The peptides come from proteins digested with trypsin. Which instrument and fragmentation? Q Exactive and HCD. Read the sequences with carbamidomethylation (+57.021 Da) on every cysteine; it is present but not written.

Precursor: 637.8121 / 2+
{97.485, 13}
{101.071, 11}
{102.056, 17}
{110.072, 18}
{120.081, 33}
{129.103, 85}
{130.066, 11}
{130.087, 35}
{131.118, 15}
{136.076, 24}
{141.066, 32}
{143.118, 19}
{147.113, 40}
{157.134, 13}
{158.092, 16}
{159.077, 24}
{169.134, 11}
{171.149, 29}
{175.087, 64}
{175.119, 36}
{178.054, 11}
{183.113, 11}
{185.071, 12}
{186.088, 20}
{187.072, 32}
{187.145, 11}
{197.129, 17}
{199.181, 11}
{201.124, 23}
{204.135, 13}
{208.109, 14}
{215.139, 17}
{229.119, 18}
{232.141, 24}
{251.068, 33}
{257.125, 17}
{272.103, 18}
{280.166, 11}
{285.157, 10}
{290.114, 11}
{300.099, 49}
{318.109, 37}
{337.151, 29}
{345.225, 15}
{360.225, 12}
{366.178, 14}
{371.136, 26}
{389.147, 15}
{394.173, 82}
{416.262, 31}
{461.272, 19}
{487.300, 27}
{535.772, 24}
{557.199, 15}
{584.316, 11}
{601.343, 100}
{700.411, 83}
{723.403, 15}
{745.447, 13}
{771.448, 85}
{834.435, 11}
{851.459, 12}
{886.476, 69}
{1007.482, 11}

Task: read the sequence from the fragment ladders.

The 2+ precursor at m/z 637.8121 corresponds to a neutral mass of 1273.610 Da.

Take water plus a proton (19.018) as the start and read the y series from the C-terminus:
y1 175.119: +156.101 = R
y2 232.141: +57.022 = G
y3 345.225: +113.084 = L/I
y4 416.262: +71.037 = A
y5 487.300: +71.038 = A
y6 601.343: +114.043 = N
y7 700.411: +99.068 = V
y8 771.448: +71.037 = A
y9 886.476: +115.028 = D
Last y ion to MH+: 388.14 = an open gap

Beginning at a proton (1.007), read the b ions from the N-terminus:
b ion 187.072: +186.065 = possibly W, or A + D, or E + G
b ion 389.147: +202.075 = possibly A + M, or D + S

What the steps support is <gap 186.065><gap 202.075>DAVNAALGR; they leave the rest open. L stands for leucine or isoleucine, which have the same mass.

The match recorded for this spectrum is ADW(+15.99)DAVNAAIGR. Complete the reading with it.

186.065 = AD (calculated 186.064)
202.075 = W(+15.99) (calculated 202.074)
Peptide mass: 1273.605 Da (calculated).

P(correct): 90%
Peak labels: y1+ (175.119); y2+ (232.141); y3+ (345.225); y4+ (416.262); y5+ (487.300); y6+ (601.343); y7+ (700.411); y8+ (771.448); y9+ (886.476); b2+ (187.072); b3+ (389.147); y1-NH3+ (158.092); y6-NH3+ (584.316); y10-H2O++ (535.772); b3-H2O+ (371.136); b5-H2O+ (557.199); a2+ (159.077); internal NAA (257.125); internal AVN (285.157)